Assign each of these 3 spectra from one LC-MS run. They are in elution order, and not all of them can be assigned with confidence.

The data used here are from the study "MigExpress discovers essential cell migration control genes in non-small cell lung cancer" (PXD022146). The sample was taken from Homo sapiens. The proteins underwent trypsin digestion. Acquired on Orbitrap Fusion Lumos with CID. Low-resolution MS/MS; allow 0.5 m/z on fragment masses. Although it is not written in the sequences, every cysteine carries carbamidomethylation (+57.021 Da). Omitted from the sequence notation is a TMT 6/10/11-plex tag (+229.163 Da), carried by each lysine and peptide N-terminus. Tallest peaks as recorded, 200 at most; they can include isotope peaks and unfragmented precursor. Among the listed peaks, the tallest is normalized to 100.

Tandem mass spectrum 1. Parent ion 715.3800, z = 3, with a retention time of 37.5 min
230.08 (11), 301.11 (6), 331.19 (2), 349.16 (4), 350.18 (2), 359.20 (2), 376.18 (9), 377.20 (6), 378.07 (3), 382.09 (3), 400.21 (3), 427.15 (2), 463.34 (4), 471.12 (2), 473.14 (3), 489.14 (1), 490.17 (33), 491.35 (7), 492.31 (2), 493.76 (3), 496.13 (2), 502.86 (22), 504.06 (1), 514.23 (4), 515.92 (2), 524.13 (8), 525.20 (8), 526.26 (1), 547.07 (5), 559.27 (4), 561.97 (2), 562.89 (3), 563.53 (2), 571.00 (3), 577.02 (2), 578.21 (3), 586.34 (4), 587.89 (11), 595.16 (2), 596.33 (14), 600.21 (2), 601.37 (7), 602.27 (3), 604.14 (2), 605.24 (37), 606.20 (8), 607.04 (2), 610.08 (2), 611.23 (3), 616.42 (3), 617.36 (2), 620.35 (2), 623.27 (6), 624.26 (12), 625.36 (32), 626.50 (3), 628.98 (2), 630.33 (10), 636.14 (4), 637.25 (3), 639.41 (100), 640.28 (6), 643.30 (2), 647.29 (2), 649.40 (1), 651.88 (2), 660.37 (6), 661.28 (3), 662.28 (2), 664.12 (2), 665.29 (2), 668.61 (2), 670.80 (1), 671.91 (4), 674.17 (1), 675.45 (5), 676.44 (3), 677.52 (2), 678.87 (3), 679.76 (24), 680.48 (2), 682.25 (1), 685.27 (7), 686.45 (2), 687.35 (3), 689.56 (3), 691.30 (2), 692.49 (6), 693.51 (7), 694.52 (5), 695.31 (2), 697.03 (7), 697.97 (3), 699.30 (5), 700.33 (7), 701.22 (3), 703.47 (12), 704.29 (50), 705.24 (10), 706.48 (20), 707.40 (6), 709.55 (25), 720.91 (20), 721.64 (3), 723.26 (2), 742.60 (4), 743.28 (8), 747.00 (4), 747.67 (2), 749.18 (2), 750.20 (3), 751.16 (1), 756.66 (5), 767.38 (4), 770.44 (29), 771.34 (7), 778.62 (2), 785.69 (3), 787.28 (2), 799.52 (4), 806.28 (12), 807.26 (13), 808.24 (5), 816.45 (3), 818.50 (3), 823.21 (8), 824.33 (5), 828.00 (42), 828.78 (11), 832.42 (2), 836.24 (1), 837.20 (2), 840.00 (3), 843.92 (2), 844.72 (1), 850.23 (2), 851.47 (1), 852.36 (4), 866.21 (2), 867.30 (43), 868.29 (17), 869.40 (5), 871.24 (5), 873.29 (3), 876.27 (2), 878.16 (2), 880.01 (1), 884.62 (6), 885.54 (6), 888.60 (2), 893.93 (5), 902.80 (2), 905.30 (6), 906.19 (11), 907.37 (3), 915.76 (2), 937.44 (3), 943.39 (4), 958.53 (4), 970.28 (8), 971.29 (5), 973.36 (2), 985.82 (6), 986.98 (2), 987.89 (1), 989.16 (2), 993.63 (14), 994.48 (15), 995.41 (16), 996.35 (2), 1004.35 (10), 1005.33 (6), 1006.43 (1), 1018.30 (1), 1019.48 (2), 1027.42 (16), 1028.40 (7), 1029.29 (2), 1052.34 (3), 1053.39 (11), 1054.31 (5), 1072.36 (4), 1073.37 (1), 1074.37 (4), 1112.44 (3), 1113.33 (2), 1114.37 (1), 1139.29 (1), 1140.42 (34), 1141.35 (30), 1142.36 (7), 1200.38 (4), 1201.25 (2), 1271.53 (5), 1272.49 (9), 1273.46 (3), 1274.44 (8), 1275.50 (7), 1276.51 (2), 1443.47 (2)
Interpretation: EVW(+15.99)YFGLHYVDNK
Confidence: 0.70
Alternatives: another sequence or form (0.30)
Assigned peaks: 376.18 (y1), 490.17 (y2), 605.24 (y3), 704.29 (y4), 867.30 (y5), 1004.35 (y6), 502.86 (y6++), 587.89 (y8++), 823.21 (b4), 970.28 (b5), 1027.42 (b6), 1140.42 (b7), 639.41 (b8++), 720.91 (b9++), 770.44 (b10++), 828.00 (b11++), 806.28 (b4-NH3), 630.33 (b8-H2O++), 709.55 (precursor-H2O+++), 491.35 (y2 M+1), 606.20 (y3 M+1), 705.24 (y4 M+1), 824.33 (b4 M+1), 868.29 (y5 M+1), 971.29 (b5 M+1), 1005.33 (y6 M+1), 1028.40 (b6 M+1), 1141.35 (b7 M+1)

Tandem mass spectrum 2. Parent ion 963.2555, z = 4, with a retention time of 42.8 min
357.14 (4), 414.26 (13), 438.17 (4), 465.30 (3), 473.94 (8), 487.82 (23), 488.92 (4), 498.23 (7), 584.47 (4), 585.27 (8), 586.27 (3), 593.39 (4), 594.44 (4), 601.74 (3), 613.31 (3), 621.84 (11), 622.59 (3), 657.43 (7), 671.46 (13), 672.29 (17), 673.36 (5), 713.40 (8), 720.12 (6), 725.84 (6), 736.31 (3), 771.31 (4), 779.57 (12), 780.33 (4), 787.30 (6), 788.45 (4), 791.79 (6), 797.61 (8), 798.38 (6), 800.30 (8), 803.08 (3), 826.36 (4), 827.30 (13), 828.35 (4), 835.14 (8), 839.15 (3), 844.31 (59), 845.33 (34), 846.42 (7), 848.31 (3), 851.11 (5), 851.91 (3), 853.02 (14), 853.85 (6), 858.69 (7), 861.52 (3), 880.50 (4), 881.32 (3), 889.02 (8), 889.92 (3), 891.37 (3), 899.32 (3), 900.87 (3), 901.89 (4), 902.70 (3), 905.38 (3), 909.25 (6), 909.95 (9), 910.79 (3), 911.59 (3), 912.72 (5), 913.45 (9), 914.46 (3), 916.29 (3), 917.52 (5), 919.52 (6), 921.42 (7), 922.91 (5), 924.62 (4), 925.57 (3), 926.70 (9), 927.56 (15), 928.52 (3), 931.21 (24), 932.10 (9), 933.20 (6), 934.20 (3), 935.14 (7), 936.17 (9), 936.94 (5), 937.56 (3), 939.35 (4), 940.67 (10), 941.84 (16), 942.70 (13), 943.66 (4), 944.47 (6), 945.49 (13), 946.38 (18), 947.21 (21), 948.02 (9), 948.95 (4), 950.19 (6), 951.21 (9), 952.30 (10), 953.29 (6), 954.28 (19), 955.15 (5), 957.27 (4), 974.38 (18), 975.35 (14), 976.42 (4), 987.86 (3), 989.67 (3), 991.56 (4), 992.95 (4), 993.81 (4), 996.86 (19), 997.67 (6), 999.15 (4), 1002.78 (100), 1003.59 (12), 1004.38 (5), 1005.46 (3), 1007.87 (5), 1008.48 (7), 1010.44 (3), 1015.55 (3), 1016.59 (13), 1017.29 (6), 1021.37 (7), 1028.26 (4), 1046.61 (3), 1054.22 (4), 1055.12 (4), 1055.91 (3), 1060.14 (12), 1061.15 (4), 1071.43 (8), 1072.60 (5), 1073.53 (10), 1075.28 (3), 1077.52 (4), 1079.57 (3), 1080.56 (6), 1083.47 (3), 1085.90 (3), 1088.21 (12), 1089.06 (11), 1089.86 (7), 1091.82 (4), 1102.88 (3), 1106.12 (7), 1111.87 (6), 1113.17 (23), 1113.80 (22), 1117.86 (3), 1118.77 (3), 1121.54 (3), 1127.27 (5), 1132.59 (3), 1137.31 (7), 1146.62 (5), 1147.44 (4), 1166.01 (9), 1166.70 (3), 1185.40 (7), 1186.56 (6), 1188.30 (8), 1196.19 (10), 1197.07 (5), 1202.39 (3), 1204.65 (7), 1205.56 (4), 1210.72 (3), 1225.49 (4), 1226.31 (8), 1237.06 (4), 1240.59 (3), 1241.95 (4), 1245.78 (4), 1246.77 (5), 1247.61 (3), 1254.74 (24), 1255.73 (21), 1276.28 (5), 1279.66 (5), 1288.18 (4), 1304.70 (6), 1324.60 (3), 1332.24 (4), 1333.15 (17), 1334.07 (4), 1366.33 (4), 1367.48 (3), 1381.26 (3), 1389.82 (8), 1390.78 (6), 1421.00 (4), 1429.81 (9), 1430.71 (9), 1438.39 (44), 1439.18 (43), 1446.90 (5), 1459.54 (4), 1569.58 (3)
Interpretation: AHFQNFPNGVTDFIKSECLNNIGDSSPLIR isolated at M+1
Confidence: 0.70
Alternatives: AHFQNFPNGVTDFIKSECLNN(+0.98)IGDSSPLIR (0.10); AHFQNFPNGVTDFIKSECLN(+0.98)NIGDSSPLIR (0.10)
Species: Homo sapiens
Assigned peaks (first sequence): 498.23 (y4), 672.29 (y6), 787.30 (y7), 844.31 (y8), 1016.59 (y16++), 1073.53 (y17++), 1254.74 (y20++), 1438.39 (y24++), 438.17 (b2), 713.40 (b4), 827.30 (b5), 414.26 (b5++), 974.38 (b6), 487.82 (b6++), 621.84 (b9++), 671.46 (b10++), 779.57 (b12++), 853.02 (b13++), 1088.21 (b15++), 1196.19 (b17++), 1002.78 (b22+++), 946.38 (a6), 585.27 (y5 or b3), 889.02 (y22+++ or b19+++), 1333.15 (y22++ or b19++), 673.36 (y6 M+1), 828.35 (b5 M+1), 845.33 (y8 M+1), 975.35 (b6 M+1)

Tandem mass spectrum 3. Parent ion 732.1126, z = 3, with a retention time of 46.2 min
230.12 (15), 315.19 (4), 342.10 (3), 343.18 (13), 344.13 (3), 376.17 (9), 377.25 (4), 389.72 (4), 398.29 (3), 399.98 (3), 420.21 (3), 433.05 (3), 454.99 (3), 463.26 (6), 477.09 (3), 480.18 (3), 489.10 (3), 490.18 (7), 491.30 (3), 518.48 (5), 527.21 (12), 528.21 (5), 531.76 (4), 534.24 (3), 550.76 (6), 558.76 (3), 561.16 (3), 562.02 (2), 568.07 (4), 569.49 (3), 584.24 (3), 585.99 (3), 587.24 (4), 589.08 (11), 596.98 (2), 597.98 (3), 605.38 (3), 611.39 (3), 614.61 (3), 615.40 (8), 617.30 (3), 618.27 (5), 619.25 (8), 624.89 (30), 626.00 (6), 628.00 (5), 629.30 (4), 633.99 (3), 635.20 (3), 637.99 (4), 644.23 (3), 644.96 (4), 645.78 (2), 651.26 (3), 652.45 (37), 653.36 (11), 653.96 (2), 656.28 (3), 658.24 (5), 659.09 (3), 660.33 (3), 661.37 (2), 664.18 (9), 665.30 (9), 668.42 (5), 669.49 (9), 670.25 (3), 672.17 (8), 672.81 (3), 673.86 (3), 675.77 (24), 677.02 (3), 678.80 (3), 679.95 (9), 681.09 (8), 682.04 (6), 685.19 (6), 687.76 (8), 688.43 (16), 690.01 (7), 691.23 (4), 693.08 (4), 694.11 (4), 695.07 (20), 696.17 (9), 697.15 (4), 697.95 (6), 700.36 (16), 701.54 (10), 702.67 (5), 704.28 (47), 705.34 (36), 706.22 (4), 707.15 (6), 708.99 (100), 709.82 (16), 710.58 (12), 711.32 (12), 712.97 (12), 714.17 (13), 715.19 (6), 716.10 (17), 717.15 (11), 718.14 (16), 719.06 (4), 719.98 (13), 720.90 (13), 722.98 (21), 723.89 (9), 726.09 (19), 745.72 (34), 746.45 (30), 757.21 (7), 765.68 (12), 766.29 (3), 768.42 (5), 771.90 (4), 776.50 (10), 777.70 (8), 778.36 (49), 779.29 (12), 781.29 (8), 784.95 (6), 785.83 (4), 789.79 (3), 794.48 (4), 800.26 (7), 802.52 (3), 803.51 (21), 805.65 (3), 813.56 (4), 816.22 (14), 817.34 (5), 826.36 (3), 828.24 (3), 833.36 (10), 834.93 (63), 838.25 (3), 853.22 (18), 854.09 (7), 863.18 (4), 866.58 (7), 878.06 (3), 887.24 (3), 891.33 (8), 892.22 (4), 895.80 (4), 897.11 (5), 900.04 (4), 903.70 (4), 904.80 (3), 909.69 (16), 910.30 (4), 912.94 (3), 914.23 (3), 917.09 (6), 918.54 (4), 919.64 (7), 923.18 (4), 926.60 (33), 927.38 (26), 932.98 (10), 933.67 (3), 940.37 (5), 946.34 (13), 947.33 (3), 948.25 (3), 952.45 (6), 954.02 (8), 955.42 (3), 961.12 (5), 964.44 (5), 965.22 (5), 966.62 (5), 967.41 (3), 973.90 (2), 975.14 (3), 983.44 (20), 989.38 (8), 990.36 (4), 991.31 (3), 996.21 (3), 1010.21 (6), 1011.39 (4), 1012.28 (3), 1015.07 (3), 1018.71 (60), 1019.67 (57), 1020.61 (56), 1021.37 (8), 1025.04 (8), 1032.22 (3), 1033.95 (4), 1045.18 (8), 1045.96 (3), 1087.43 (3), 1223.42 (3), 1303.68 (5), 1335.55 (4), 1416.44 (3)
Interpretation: IFVDIEKLPW(+31.99)SK
Confidence: 0.90
Alternatives: -
Mods: dioxidation on W10 | Mass error: +6.5 ppm | Species: Homo sapiens
Assigned peaks: 376.17 (y1), 463.26 (y2), 778.36 (y4), 624.89 (y6++), 745.72 (y8++), 803.51 (y9++), 853.22 (y10++), 926.60 (y11++), 343.18 (b1), 704.28 (b4), 652.45 (b7++), 708.99 (b8++), 779.29 (y4 M+1)